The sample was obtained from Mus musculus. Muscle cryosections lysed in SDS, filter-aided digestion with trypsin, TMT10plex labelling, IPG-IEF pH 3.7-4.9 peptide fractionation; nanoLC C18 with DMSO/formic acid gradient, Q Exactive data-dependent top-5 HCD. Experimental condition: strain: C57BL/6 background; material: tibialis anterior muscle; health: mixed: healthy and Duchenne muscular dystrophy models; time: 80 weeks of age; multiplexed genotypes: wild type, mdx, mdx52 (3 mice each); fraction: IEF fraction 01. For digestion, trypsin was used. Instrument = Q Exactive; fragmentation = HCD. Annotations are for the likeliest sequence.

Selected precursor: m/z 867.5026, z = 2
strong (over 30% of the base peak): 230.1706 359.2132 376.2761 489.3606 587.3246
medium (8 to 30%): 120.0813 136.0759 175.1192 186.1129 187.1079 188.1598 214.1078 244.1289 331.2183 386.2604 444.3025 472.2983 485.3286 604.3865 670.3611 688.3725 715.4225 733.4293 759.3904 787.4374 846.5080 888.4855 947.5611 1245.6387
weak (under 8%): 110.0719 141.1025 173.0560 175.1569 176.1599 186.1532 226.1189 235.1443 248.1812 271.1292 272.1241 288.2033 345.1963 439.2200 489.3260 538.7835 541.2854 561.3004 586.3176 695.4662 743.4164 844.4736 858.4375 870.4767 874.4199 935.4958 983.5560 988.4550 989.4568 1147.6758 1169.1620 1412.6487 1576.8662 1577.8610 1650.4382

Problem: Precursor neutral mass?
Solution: 1732.991 Da, obtained as 2 × (m/z − 1.00728).

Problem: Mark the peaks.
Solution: 376.28 = y1, 489.36 = y2, 604.39 = y3, 733.43 = y4, 846.51 = y5, 947.56 = y6, 1147.68 = y8, 359.21 = b1, 472.30 = b2, 587.32 = b3, 688.37 = b4, 787.44 = b5, 888.49 = b6, 1245.64 = b9, 715.42 = y4-H2O, 670.36 = b4-H2O, 870.48 = b6-H2O, 983.56 = b7-H2O, 331.22 = a1, 444.30 = a2, 230.17 = whole tag

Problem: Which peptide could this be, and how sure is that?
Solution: [+229.1629]-ELDTVTLEDIK[+229.1629]
Conf.: 99%
Also possible: nothing close

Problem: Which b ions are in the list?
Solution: b1, b2, b3, b4, b5, b6 and b9.

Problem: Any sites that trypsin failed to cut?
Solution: It has none.

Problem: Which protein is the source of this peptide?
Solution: 26S proteasome non-ATPase regulatory subunit 3 (Psmd3, P14685), residues 62 to 72.